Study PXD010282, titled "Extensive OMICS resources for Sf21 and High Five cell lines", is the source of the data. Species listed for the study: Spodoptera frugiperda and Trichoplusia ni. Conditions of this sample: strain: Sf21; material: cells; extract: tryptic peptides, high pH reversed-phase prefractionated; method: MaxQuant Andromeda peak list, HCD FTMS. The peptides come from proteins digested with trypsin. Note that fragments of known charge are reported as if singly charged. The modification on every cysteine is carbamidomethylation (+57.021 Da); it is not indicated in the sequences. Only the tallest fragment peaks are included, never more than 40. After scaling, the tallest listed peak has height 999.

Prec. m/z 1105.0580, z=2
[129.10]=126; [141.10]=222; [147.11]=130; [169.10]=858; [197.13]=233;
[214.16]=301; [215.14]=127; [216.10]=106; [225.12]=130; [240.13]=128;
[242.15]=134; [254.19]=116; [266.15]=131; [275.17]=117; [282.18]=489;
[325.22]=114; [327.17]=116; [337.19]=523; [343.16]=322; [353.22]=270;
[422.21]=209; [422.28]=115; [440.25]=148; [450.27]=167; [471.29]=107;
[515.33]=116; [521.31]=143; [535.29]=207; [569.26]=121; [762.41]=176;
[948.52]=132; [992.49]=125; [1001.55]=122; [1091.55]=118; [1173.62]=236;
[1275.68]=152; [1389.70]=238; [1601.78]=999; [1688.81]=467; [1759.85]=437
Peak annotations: 515.33: y4 | 1001.55: y9 | 1173.62: y11 +TA | 1389.70: y13 +TD | 1601.78: y15 +PD | 1688.81: y16 +S | 1759.85: y17 +A | 169.10: b2 +PA | 266.15: b3 +P | 337.19: b4 +A | 450.27: b5 +I | 521.31: b6 +A | 141.10: a2 | 422.28: a5 | 216.10: int(SQ) | 240.13: int(APA) | 282.18: int(PAI) | 353.22: int(APAI)
Plausible peptides: {"PAPAIASPDTDTASQAAEILNR": 0.90}
Elemental formula: C93H153N27O35
Error: -0.4 ppm
Intensity explained: 63%
From protein: RING-type E3 ubiquitin transferase (LOC118266862, A0A9R0E4V2)
Position in protein: 390-411
Species: Spodoptera frugiperda
Precursor neutral mass: 2208.101 Da
Residues the ladder does not order: P1-A2, P8-D9, T10-D11, T12-A13, S14-E18, I19-R22